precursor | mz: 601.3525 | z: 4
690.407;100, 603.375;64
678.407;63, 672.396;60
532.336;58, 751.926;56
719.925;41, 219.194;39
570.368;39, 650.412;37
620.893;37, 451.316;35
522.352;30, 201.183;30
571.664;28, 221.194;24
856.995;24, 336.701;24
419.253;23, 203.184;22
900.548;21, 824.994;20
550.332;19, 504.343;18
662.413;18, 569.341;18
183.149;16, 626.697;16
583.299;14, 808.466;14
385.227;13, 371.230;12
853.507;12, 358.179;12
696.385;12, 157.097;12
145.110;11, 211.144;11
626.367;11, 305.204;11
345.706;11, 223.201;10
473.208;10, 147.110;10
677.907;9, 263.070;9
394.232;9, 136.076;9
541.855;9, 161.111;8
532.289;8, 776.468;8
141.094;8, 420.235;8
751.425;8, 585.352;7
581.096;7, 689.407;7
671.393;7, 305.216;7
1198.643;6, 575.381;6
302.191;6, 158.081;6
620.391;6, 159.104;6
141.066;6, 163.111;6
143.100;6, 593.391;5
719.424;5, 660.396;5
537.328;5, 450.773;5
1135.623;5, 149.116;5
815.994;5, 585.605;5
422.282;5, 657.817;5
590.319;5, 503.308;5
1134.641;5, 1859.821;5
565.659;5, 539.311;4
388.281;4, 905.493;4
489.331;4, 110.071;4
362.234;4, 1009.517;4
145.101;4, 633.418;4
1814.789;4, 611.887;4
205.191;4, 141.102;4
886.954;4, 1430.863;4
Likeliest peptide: [iTRAQ8plex]-GGLASPLM[Oxidation]DTGK[iTRAQ8plex]GAAK[iTRAQ8plex], secure, 99%
PTMs: an iTRAQ 8-plex tag on the N-terminus, oxidation on M8, an iTRAQ 8-plex tag on K12 and an iTRAQ 8-plex tag on K16 | Mass error: +1.7 ppm | Backbone bonds with an ion: 15 of 15 | Neutral mass: 2401.381 Da | Residues the ladder does not order: none
Labelled peaks:
183.149	internal PL-CO
211.144	internal PL
263.070	internal M[Oxidation]D
305.216	whole tag
358.179	internal PLM[Oxidation]
362.234	b1
419.253	b2
451.316	y1
473.208	internal PLM[Oxidation]D
504.343	a3
522.352	y2
532.336	b3
539.311	y10^3+
541.855	y5^2+
570.368	y6^2+
571.664	y11^3+
575.381	y3-H2O
585.352	p-CH4SO^4+
585.605	p-CH4SO^4+ isotope
593.391	y3
603.375	b4
611.887	y7-H2O^2+
620.893	y7^2+
650.412	y4
662.413	a5
672.396	b5-H2O
678.407	y8^2+
690.407	b5
719.925	y9-CH4SO^2+
751.926	y9^2+
776.468	y10-CH4SO^2+
808.466	y10^2+
824.994	y11-CH4SO^2+
856.995	y11^2+
900.548	b7
905.493	b13^2+

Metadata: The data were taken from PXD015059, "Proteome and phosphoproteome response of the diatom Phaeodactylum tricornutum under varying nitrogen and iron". The specimen is from Phaeodactylum tricornutum. Sample conditions: material: cells; fraction: fraction 1. The mass spectrometer was LTQ Orbitrap Velos.